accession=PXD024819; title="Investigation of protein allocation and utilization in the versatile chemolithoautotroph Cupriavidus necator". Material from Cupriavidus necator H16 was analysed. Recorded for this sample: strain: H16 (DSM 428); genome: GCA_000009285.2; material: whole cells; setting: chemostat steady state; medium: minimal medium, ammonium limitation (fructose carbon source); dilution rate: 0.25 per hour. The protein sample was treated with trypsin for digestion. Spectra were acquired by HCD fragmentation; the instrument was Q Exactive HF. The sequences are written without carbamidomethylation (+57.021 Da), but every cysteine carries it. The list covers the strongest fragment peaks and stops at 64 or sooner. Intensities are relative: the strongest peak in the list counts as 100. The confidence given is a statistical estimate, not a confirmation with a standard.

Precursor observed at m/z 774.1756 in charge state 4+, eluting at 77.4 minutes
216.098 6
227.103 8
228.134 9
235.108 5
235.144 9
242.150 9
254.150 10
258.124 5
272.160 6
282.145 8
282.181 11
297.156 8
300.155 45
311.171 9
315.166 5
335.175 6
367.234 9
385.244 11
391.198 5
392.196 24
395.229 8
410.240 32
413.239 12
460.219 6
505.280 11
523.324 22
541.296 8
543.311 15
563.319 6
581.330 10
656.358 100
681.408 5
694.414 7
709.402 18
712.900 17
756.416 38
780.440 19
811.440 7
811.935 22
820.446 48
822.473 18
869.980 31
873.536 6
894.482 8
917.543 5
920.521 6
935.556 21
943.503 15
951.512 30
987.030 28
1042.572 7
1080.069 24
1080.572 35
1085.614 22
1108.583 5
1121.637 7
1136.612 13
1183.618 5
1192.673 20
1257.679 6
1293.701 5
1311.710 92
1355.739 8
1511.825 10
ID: EGLLPALQLWAYVQSIPEPDRVIIGMGK - 0.99
Modified residues: none | Elemental formula: C143H229N35O39S | Monoisotopic mass: 3092.6733 Da | Error: +0.0 ppm | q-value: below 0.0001 | Stretches of unproven order: E1-L3, P5-A6, P17-E18, P19-D20, R21-I23, M26-K28
What each peak is: {"216.098": "internal-QS", "227.103": "internal-PE", "228.134": "internal-VQ", "235.108": "internal-AY", "242.150": "internal-LQ", "258.124": "internal-WA", "272.160": "a(3)+", "282.145": "b(3)-H2O+", "282.181": "internal-LPA", "297.156": "internal-VQS-H2O", "300.155": "b(3)+", "315.166": "internal-VQS", "335.175": "y(3)+", "385.244": "a(4)+", "391.198": "internal-YVQ", "392.196": "y(4)+", "395.229": "b(4)-H2O+", "410.240": "internal-PALQ", "413.239": "b(4)+", "505.280": "y(5)+", "523.324": "internal-PALQL", "543.311": "y(10)++", "563.319": "b(6)-H2O+", "581.330": "b(6)+", "656.358": "y(12)++", "694.414": "b(7)+", "709.402": "internal-PALQLW", "712.900": "y(13)++", "756.416": "y(14)++", "811.440": "y(15)-H2O++", "811.935": "y(15)-NH3++", "820.446": "y(15)++", "822.473": "b(8)+", "869.980": "y(16)++", "873.536": "y(8)+", "894.482": "y(24)+++", "917.543": "b(9)-H2O+", "935.556": "b(9)+", "951.512": "y(17)++", "987.030": "y(18)++", "1080.069": "y(19)++", "1080.572": "y(19)++ iso1", "1085.614": "y(10)+", "1121.637": "b(10)+", "1136.612": "y(20)++", "1192.673": "b(11)+", "1293.701": "y(12)-H2O+", "1311.710": "y(12)+", "1355.739": "b(12)+", "1511.825": "y(14)+"}